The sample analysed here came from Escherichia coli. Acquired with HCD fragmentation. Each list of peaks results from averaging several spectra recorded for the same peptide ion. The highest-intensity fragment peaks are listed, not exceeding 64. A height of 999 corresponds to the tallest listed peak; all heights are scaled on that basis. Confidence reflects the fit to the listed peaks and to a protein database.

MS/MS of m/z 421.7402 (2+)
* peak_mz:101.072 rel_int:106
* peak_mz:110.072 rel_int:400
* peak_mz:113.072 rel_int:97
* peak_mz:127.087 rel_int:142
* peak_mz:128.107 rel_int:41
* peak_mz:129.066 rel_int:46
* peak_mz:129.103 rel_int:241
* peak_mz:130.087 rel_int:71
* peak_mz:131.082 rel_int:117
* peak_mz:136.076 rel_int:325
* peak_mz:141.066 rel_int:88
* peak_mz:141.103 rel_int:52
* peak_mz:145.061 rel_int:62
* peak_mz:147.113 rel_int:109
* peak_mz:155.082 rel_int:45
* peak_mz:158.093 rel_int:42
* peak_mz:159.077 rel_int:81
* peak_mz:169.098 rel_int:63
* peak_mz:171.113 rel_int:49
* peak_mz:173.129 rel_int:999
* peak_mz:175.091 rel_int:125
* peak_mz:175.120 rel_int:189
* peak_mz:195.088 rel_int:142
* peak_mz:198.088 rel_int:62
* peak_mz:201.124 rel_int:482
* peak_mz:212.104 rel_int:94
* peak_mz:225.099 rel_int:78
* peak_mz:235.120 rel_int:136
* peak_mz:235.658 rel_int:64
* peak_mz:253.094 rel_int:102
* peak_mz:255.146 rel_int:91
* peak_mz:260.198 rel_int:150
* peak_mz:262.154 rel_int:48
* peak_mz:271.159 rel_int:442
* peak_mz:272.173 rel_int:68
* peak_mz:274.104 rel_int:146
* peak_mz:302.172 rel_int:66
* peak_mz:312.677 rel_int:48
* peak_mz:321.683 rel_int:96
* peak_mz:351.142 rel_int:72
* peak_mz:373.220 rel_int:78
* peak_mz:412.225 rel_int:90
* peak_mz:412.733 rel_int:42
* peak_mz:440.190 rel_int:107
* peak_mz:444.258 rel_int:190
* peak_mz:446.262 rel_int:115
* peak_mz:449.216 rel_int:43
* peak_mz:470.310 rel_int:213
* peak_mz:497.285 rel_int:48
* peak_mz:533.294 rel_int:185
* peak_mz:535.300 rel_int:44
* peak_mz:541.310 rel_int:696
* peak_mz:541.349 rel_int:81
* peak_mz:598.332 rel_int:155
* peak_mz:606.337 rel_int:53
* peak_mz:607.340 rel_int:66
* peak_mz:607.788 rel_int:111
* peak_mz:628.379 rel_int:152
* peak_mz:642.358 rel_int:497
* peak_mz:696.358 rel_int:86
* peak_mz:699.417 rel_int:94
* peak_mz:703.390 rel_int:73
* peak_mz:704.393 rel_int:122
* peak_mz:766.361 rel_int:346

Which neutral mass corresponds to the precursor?
841.466 Da, obtained as 2 × (m/z − 1.00728).

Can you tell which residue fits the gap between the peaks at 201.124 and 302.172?
The residue mass of threonine (T) is 101.048, which matches the gap of 101.048.

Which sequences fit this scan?
TVTPATPR
Confidence: firm, 99%

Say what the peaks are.
a2 at 173.129, y5 at 541.310, y6 at 642.358, b2 at 201.124, y5(2+) at 271.159, y4 at 444.258, y1 at 175.120, y6(2+) at 321.683, y2-NH3 at 255.146, y3 at 373.220, y2 at 272.173, b3 at 302.172, int. PA at 169.098, int. PA-CO at 141.103, y6-H2O(2+) at 312.677, y5-H2O(2+) at 262.154, y1-NH3 at 158.093, precursor-H2O(2+) at 412.733

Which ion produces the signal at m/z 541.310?
Assignment for m/z 541.310: y5, i.e. the last 5 residues (PATPR), charge 1+.

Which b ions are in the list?
b2 and b3.